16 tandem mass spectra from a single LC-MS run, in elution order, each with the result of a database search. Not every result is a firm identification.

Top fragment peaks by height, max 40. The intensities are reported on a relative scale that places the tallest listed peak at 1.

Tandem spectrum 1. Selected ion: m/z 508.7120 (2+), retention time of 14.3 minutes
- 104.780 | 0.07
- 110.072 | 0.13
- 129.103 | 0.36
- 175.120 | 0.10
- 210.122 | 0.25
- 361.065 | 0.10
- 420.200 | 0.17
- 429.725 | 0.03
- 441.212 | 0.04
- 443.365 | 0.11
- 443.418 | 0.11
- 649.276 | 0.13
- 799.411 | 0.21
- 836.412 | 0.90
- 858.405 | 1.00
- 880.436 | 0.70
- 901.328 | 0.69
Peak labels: nothing assigned
Rank 1: unidentified

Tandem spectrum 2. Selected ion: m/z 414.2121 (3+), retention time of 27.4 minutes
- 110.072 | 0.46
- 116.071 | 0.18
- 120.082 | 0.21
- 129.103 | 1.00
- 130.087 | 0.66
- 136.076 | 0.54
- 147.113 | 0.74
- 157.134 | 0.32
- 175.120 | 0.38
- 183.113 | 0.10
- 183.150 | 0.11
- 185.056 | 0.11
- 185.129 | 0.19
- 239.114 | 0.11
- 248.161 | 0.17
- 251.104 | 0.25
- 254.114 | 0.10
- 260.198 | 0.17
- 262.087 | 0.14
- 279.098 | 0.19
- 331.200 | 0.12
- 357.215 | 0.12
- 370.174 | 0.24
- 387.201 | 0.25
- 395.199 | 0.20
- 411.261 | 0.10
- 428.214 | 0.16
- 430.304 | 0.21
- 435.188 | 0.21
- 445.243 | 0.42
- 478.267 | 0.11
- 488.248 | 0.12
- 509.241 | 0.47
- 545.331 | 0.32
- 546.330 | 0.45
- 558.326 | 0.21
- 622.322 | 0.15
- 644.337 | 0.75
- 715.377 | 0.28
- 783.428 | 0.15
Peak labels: nothing assigned
Rank 1: unassigned

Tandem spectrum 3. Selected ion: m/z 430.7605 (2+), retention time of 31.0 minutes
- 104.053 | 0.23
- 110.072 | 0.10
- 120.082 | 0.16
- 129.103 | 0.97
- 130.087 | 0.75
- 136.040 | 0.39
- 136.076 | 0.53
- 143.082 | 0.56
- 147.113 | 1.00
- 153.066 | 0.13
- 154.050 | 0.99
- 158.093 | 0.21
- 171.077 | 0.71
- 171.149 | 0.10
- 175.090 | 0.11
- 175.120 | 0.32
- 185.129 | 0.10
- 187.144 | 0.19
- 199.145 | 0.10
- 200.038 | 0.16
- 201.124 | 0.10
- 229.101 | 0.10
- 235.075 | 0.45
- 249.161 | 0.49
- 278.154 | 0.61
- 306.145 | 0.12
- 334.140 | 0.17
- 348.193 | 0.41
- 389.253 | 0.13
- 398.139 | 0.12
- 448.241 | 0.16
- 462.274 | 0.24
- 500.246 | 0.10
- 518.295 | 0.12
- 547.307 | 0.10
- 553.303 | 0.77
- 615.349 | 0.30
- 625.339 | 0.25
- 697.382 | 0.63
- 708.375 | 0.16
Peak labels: 147.113 y1 | 448.241 y4 | 547.307 y5 | 129.103 y1-H2O | 130.087 y1-NH3 | 187.144 a2
Rank 1: LTVVVSDK
Estimated confidence: leaning, 65%

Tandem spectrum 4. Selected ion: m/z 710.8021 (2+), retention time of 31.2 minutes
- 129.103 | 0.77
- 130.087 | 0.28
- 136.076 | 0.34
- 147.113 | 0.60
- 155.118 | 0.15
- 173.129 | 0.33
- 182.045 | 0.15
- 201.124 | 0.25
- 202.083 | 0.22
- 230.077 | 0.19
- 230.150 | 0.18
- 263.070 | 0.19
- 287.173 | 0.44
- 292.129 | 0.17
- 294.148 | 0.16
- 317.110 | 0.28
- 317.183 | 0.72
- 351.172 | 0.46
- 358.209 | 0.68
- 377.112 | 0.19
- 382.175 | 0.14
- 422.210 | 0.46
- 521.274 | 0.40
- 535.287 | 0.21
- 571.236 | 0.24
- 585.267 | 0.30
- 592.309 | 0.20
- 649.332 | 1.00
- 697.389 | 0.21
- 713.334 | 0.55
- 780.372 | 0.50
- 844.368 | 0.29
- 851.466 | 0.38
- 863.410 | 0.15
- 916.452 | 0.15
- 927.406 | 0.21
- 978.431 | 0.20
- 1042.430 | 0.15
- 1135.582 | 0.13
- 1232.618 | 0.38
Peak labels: nothing assigned
Rank 1: not identified

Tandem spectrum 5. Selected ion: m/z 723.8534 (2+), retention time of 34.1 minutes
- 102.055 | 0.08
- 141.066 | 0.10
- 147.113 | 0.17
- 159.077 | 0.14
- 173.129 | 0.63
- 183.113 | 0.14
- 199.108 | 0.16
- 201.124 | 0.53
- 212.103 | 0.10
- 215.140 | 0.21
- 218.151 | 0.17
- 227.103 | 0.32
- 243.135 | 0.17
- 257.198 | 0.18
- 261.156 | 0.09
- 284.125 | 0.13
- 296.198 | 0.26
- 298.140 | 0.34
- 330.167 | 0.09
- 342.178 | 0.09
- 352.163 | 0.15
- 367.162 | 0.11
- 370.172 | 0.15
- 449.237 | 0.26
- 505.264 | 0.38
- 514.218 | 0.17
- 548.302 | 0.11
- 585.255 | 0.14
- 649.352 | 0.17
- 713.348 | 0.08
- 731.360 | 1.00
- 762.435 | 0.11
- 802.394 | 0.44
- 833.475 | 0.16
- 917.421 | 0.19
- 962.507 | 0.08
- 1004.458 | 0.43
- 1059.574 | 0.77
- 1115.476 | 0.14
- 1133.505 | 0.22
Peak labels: nothing assigned
Rank 1: unassigned

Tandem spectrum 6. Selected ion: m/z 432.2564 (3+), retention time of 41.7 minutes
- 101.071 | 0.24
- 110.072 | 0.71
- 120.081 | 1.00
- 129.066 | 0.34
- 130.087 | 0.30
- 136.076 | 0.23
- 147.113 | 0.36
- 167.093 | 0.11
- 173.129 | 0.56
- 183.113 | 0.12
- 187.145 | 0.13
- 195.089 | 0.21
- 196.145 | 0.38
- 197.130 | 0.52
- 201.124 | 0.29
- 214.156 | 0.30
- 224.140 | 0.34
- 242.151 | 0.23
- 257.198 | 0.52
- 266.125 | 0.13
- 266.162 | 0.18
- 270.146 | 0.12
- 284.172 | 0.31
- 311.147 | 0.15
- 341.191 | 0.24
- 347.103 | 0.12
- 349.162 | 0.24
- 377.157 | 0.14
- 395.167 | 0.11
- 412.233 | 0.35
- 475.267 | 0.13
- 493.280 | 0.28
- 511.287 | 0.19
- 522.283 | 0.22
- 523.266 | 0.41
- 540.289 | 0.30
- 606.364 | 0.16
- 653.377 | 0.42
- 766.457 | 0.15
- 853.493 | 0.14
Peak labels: nothing assigned
Rank 1: unknown

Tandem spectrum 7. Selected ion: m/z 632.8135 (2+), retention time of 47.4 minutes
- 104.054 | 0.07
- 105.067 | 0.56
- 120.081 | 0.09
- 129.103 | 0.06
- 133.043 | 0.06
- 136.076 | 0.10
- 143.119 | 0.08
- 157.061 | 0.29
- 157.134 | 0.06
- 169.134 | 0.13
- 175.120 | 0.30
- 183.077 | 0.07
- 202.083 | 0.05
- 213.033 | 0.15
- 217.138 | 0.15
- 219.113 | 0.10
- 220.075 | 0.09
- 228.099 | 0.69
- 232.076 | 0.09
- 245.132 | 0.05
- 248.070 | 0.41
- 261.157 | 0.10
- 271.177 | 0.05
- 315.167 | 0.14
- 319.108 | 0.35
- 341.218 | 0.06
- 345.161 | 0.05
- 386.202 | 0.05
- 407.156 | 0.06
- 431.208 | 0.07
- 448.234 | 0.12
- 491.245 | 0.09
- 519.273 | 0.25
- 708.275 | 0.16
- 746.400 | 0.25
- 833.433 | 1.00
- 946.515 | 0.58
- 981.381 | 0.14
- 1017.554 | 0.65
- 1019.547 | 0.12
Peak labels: nothing assigned
Rank 1: not identified

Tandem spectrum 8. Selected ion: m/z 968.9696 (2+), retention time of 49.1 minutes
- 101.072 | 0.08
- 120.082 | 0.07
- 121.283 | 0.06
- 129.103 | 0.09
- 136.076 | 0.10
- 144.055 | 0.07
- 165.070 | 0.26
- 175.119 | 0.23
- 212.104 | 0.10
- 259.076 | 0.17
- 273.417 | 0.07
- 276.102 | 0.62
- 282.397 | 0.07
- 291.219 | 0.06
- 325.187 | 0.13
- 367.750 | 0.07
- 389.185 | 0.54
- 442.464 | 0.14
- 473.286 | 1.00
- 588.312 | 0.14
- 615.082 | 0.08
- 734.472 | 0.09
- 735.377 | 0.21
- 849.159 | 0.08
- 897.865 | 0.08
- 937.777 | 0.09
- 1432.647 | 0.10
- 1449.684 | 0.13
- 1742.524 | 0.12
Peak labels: nothing assigned
Rank 1: not identified

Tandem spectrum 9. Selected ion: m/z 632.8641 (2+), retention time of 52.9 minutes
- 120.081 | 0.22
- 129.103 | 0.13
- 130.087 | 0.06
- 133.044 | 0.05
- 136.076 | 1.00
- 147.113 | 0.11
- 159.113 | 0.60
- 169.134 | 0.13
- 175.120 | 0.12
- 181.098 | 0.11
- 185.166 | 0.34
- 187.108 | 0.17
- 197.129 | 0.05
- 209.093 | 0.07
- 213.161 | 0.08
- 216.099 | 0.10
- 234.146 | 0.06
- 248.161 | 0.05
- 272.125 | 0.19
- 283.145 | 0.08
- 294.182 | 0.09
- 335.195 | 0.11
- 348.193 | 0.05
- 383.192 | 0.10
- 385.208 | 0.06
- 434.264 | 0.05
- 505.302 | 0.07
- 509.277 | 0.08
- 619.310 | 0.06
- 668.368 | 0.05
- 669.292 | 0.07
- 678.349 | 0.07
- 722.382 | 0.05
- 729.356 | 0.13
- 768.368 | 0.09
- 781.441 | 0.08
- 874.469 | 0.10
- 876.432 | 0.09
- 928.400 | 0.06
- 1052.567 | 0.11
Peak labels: 147.113 y1 | 1052.567 y9 | 213.161 b2 | 385.208 b4 | 129.103 y1-H2O | 130.087 y1-NH3 | 185.166 a2 | 272.125 int(VDG) | 136.076 Y immonium
Rank 1: IVDGKYEVTIK
Estimated confidence: tentative, 50%

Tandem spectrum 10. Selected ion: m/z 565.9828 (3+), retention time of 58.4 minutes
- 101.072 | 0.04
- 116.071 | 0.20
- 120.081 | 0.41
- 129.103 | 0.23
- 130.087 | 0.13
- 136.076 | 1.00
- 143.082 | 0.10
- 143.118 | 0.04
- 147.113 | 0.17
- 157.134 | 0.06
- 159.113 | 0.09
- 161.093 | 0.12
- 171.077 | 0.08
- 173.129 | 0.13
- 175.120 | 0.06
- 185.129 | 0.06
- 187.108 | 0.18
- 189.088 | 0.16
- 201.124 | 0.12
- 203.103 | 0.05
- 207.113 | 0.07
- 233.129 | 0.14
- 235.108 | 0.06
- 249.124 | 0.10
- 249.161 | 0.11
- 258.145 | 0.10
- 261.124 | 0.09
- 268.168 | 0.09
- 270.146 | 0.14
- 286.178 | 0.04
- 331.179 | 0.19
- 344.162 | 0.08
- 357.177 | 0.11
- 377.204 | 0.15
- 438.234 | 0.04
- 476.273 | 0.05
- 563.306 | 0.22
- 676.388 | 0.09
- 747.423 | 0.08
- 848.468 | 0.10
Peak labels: 147.113 y1 | 377.204 y3 | 476.273 y4 | 563.306 y5 | 676.388 y6 | 747.423 y7 | 848.468 y8 | 189.088 b2 | 129.103 y1-H2O | 130.087 y1-NH3 | 258.145 y2-H2O | 171.077 b2-H2O | 270.146 b3-H2O | 357.177 b4-H2O | 161.093 a2 | 157.134 int(AI-CO) | 159.113 int(VS-CO) | 173.129 int(TV-CO) | 185.129 int(AI) | 187.108 int(VS) | 201.124 int(TV) | 233.129 int(PY-CO) | 261.124 int(PY) | 268.168 int(VSV-H2O) | 286.178 int(VSV) | 136.076 Y immonium
Rank 1: STVSVLPYTAISVTEK at M+1
Estimated confidence: fairly confident, 90%

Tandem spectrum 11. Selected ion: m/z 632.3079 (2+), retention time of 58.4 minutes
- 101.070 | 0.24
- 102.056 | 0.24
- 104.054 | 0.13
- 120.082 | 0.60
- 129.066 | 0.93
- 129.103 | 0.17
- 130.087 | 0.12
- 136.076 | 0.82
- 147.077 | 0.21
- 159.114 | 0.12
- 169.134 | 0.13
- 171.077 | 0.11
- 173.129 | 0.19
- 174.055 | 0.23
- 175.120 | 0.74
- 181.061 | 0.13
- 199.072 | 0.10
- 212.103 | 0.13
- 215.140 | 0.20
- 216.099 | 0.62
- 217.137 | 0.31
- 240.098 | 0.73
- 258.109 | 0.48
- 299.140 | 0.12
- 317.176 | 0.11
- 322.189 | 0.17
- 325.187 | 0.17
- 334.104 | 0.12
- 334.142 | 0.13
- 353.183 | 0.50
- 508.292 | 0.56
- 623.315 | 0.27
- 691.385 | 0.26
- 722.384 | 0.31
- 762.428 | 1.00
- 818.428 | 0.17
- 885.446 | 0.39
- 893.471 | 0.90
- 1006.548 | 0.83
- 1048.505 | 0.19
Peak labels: nothing assigned
Rank 1: unidentified

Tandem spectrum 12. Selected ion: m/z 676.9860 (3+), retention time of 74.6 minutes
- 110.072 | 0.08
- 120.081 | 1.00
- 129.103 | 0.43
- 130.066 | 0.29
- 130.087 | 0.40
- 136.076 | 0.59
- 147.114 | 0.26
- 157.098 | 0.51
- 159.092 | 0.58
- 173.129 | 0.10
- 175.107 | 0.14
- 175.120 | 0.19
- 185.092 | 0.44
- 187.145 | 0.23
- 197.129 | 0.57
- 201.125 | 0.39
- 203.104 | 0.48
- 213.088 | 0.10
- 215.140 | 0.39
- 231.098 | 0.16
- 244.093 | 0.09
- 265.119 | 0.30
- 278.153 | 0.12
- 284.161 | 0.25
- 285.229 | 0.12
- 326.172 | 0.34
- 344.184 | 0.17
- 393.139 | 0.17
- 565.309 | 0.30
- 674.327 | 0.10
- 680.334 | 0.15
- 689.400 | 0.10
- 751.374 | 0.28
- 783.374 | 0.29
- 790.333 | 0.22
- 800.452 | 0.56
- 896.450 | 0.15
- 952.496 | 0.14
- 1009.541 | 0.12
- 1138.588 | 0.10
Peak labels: nothing assigned
Rank 1: none found
Part of the spectrum fits: LTELLYDNIMK [z=2] - 147.114 y1 | 215.140 b2 | 278.153 y2 | 344.184 b3 | 783.374 y6 | 896.450 y7 | 1009.541 y8 | 1138.588 y9

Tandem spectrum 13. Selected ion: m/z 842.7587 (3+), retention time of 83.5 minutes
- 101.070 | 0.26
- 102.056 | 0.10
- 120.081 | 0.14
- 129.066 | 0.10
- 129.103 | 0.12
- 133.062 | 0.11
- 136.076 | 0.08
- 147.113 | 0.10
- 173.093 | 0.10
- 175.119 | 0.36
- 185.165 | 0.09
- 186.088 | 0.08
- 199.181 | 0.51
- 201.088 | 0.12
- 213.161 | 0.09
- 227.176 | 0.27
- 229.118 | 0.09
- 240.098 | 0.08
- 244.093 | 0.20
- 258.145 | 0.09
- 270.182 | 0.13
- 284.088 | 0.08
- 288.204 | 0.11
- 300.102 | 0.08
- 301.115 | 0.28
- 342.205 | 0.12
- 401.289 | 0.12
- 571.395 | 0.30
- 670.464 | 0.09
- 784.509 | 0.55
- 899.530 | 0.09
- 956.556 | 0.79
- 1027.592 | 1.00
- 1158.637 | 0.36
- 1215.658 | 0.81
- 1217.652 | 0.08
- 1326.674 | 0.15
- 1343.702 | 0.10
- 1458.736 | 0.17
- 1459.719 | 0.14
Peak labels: nothing assigned
Rank 1: unknown
Part of the spectrum fits: LLDQGMAGDNVGLLLR [z=2] - 175.119 y1 | 227.176 b2 | 288.204 y2 | 342.205 b3 | 401.289 y3 | 571.395 y5 | 670.464 y6 | 784.509 y7 | 899.530 y8 | 956.556 y9 | 1027.592 y10 | 1158.637 y11 | 1215.658 y12 | 1343.702 y13 | 1458.736 y14

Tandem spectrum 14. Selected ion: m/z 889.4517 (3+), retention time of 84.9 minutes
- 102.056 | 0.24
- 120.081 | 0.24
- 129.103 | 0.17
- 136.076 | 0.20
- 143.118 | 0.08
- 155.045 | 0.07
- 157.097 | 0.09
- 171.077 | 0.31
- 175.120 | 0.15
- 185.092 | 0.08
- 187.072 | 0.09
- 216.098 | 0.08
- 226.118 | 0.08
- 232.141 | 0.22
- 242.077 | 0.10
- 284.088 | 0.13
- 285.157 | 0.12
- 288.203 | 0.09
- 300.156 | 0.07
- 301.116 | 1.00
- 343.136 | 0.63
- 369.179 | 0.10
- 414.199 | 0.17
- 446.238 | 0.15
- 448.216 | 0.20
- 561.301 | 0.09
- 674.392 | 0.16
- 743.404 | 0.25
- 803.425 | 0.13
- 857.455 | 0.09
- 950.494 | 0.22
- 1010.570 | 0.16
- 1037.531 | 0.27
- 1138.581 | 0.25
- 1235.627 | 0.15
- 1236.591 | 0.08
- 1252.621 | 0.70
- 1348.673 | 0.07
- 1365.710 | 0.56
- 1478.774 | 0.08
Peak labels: nothing assigned
Rank 1: unknown
Part of the spectrum fits: NGEILNTSFELLSEGR [z=2] - 175.120 y1 | 232.141 y2 | 301.116 b3 | 414.199 b4 | 448.216 y4 | 561.301 y5 | 803.425 y7 | 950.494 y8 | 1037.531 y9 | 1138.581 y10 | 1252.621 y11

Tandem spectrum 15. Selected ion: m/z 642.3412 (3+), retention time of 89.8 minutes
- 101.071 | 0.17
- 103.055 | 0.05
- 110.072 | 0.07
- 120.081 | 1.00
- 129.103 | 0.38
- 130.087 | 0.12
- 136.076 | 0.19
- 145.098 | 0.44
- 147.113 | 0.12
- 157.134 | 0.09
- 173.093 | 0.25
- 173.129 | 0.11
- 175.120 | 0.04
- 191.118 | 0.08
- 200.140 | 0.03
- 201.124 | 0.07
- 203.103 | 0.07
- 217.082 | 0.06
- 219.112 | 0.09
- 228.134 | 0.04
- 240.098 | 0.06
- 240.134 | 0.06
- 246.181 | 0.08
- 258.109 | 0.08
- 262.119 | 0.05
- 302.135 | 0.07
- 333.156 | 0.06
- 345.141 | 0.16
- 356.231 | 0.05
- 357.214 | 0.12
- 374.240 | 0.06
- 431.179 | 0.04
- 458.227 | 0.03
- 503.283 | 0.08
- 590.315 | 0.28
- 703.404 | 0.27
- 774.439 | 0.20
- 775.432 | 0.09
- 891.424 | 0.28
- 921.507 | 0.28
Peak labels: 147.113 y1 | 246.181 y2 | 374.240 y3 | 173.093 b2 | 302.135 b3 | 431.179 b4 | 590.315 b10++ | 129.103 y1-H2O | 130.087 y1-NH3 | 356.231 y3-H2O | 357.214 y3-NH3 | 145.098 a2 | 173.129 int(LS-CO) | 200.140 int(QV-CO) | 201.124 int(LS) | 228.134 int(QV) | 262.119 int(FN) | 458.227 int(AEEK) | 101.071 Q immonium | 120.081 F immonium
Rank 1: TAEEKFNVIFGLSDQVK
Estimated confidence: fairly confident, 90%

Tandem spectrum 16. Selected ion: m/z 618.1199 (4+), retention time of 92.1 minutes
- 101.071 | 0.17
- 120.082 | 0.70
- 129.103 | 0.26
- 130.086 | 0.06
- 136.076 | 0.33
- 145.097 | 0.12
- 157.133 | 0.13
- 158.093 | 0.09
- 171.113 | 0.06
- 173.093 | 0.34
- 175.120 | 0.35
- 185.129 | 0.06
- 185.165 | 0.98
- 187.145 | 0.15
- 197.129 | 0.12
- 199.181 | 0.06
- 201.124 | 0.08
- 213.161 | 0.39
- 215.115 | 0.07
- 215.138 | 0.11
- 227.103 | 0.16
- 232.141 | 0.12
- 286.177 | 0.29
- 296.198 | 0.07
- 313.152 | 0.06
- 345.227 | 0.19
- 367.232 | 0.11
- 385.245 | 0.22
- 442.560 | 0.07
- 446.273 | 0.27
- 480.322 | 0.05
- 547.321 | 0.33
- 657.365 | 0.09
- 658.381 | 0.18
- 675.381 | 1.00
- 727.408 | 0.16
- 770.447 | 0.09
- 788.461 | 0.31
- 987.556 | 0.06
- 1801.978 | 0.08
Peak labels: 175.120 y1 | 232.141 y2 | 345.227 y3 | 446.273 y4 | 547.321 y5 | 675.381 y7 | 788.461 y8 | 213.161 b2 | 385.245 b4 | 158.093 y1-NH3 | 215.115 y2-NH3 | 657.365 y7-H2O | 770.447 y8-H2O | 296.198 b3-H2O | 367.232 b4-H2O | 480.322 b5-H2O | 185.165 a2 | 145.097 int(TA-CO) | 157.133 int(AL-CO) | 171.113 int(IG) | 173.093 int(TA) | 185.129 int(AL) | 187.145 int(IT-CO) | 197.129 int(IT-H2O) | 215.138 int(IT) | 227.103 int(PE) | 286.177 int(ITA) | 101.071 Q immonium | 120.082 F immonium
Rank 1: VITALVQDKKPEVFLIGATTIGR
Estimated confidence: fairly confident, 90%

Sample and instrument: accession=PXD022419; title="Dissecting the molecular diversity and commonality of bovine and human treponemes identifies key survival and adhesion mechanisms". Recorded for this sample: organism: Treponema sp. T19; material: cell pellet. Proteins were cut into peptides with trypsin. Data acquired on Q Exactive.